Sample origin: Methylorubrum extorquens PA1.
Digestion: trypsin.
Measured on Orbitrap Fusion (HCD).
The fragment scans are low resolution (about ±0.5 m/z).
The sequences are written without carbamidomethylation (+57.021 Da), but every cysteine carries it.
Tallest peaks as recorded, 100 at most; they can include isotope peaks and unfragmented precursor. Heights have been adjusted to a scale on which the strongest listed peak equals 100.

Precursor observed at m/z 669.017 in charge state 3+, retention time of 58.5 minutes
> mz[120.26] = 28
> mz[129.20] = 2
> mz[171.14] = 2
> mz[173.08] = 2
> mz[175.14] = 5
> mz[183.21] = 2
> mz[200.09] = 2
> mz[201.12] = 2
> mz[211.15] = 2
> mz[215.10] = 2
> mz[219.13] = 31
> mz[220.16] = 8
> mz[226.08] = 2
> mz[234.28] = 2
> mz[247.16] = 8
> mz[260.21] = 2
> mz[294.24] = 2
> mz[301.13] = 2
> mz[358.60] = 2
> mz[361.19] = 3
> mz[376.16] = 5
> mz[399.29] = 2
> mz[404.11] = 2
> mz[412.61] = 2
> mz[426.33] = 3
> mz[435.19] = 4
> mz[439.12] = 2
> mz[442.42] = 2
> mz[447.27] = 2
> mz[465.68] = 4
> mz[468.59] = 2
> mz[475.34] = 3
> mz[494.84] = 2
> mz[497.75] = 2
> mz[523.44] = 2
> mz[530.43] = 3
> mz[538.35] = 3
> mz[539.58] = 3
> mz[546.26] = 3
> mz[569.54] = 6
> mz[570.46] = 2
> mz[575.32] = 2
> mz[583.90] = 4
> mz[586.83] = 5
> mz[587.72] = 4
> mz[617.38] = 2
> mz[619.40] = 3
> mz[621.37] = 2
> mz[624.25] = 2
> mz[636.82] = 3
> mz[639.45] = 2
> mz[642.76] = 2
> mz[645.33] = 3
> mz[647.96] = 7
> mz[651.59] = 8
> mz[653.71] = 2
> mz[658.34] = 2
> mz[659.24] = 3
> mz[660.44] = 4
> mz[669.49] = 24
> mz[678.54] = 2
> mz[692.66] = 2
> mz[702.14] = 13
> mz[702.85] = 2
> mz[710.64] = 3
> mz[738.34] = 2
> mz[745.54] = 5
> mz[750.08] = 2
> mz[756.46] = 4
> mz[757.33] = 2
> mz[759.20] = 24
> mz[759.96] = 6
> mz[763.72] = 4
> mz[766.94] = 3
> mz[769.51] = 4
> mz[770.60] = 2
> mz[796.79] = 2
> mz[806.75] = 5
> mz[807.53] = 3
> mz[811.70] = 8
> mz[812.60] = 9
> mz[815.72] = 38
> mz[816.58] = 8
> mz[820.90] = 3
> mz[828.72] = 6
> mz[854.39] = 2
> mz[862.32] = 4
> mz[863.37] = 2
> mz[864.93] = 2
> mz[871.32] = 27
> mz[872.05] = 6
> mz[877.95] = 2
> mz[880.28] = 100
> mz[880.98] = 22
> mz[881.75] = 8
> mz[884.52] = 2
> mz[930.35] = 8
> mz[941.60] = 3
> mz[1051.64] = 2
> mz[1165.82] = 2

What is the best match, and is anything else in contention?
FVELNTEIERENGLSVR - 0.99

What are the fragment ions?
y15^2+ 880.28
y14^2+ 815.72
a2 219.13
imm F 120.26
y15-H2O^2+ or y15-NH3^2+ 871.32
y13^2+ 759.20
y12^2+ 702.14
y8 930.35
b2 247.16
b3 376.16
y1 175.14
y3 361.19
y6 645.33

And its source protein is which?
Shikimate kinase (aroK, A0A2N9ASR7), residues 161 to 177.

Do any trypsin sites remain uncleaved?
1 altogether: after R10.

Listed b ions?
b2 and b3.

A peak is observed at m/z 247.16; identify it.
m/z 247.16 is due to b2, that is, the first 2 residues (FV), charge 1+.